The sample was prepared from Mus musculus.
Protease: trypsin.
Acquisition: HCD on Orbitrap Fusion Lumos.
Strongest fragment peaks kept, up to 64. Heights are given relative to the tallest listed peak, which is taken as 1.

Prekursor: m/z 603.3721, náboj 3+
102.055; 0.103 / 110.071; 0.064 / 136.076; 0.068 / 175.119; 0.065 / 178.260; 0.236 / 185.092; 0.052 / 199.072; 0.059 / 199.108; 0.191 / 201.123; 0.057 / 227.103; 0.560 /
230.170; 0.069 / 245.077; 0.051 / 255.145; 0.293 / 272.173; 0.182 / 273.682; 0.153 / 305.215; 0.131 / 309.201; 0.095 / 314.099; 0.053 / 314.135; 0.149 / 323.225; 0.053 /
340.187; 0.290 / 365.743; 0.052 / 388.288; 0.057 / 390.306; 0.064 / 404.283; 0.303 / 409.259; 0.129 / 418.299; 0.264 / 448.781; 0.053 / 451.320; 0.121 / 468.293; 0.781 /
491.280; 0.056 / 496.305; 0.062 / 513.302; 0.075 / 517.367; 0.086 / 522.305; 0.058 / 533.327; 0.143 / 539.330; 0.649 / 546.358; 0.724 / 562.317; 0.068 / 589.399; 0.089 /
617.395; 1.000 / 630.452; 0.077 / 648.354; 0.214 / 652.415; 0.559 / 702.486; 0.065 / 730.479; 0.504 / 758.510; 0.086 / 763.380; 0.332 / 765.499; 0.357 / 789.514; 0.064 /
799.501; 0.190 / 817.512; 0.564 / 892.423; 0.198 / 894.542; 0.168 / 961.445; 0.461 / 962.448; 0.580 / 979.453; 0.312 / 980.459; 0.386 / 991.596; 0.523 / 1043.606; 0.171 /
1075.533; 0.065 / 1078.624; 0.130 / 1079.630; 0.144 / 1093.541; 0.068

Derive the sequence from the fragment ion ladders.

Precursor at m/z 603.3721 and 3+, hence neutral mass 1807.094 Da.

y fragments, read from the C-terminus, starting with one water and one proton (19.018):
y1 175.119: +156.101 = R
y2 272.173: +97.054 = P
y4 468.293: +196.120 = a gap, perhaps P + V
y5 539.330: +71.037 = A
y6 652.415: +113.085 = L/I
y7 765.499: +113.084 = L/I
y8 894.542: +129.043 = E
y9 991.596: +97.054 = P
y10 1078.624: +87.028 = S
Subtract the last y ion from the whole peptide (MH+): 729.48 = residues left unassigned

The b-ion series, read from the N-terminus, with a start of 1.007 (one proton):
b1 418.299: +417.292 = L/I with the terminal +304.21
b2 546.358: +128.059 = Q
b3 617.395: +71.037 = A
b4 730.479: +113.084 = L/I
b5 817.512: +87.033 = S
b7 1043.606: +226.094 = a gap, perhaps E + P

Sequence with mass gaps: (tmtpro)-LQALSPELLA[196.120]PR. L stands for leucine or isoleucine, which have the same mass.

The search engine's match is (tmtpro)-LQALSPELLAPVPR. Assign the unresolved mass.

196.120: PV, 196.121 by calculation
Its calculated mass is 1807.089 Da, and the precursor gives 1807.094.

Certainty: 0.99
Annotation: 102.055 immonium E; 175.119 y1; 185.092 internal SP; 199.108 internal PE-CO; 201.123 internal LS; 227.103 internal PE; 255.145 y2-NH3; 272.173 y2; 305.215 whole tag; 314.135 internal SPE; 340.187 internal PEL; 390.306 a1; 418.299 b1; 468.293 y4; 496.305 y9++; 522.305 y5-NH3; 539.330 y5; 546.358 b2; 589.399 a3; 617.395 b3; 652.415 y6; 702.486 a4; 730.479 b4; 765.499 y7; 789.514 a5; 799.501 b5-H2O; 817.512 b5; 894.542 y8; 991.596 y9; 1043.606 b7; 1078.624 y10; 1079.630 y10 iso1